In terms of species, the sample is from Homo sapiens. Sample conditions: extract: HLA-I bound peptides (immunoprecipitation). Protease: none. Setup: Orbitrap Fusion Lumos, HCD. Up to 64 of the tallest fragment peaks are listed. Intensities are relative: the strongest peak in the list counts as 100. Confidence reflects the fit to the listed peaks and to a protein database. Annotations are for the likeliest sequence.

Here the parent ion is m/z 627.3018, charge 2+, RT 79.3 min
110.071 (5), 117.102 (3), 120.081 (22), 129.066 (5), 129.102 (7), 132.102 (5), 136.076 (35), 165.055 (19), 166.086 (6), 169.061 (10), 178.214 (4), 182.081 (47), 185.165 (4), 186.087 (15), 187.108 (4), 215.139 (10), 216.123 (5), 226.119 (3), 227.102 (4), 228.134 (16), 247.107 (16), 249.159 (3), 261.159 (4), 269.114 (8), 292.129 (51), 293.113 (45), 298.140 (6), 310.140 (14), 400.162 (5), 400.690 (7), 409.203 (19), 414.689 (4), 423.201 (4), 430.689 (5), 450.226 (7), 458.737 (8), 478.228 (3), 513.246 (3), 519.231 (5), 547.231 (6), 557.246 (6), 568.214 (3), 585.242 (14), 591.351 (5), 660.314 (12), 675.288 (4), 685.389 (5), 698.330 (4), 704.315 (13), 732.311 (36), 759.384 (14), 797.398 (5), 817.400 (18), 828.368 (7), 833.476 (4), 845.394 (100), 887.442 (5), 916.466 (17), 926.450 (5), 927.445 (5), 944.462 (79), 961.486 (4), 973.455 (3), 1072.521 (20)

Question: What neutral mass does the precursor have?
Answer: Neutral mass = 2 × (m/z − 1.00728) = 1252.589 Da.

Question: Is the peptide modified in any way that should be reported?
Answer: None to report.

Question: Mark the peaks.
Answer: immonium H 110.071, immonium F 120.081, immonium Y 136.076, b2-NH3 169.061, y1 182.081, b2 186.087, int. VQ 228.134, int. FL 261.159, y2-H2O 292.129, y2-NH3 293.113, y2 310.140, int. FDH 400.162, b7-NH3²⁺ 414.689, b7²⁺ 423.201, int. DHFL 513.246, int. FDHF 547.231, a5 557.246, b5-NH3 568.214, b5 585.242, a6 704.315, b6 732.311, a7 817.400, b7-NH3 828.368, b7 845.394, a8 916.466, b8-H2O 926.450, b8-NH3 927.445, b8 944.462, b9 1072.521

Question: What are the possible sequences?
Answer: GQFDHFLVQY (confident)

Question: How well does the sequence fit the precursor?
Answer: Calc. m/z 627.3011, error +1.1 ppm.

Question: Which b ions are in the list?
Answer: b2, b5, b6, b7, b8 and b9.

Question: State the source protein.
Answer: Tenascin-X (TNXB, P22105), residues 2012 to 2021.

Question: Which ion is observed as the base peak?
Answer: At m/z 845.394 the ion is b7, which denotes the first 7 residues (GQFDHFL), charge 1+.